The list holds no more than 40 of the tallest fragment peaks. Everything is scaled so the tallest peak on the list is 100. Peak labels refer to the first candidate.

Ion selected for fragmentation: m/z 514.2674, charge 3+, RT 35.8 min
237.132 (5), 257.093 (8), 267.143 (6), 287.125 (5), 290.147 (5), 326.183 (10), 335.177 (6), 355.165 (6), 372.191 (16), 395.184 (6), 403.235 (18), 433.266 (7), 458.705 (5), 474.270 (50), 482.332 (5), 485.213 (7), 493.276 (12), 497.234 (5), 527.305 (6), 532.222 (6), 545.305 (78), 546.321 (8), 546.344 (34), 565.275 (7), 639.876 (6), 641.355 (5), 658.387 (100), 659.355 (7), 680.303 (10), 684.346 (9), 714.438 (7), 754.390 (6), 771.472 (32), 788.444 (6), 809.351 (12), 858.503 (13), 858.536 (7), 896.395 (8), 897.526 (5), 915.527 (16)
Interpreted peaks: 237.132 is b2, 335.177 is y3, 546.344 is b5, 565.275 is y5, 680.303 is y6, 714.438 is b7-H2O, 809.351 is y7, 896.395 is y8
Assignment: HVPVLVSEDMVGMK (confidence 0.99)
Modified residues: none; Elemental formula: C67H113N17O20S2; Neutral mass: 1539.780 Da; Order not fixed by the main ion series: H1-V2, P3-L5, M10-V11, G12-K14

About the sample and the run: Sampled organism(s): Caulobacter vibrioides NA1000. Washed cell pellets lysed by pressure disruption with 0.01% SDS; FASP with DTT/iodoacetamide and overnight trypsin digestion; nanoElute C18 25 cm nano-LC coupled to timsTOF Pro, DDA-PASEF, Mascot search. The proteins were cleaved with trypsin. The instrument in this experiment was timsTOF Pro.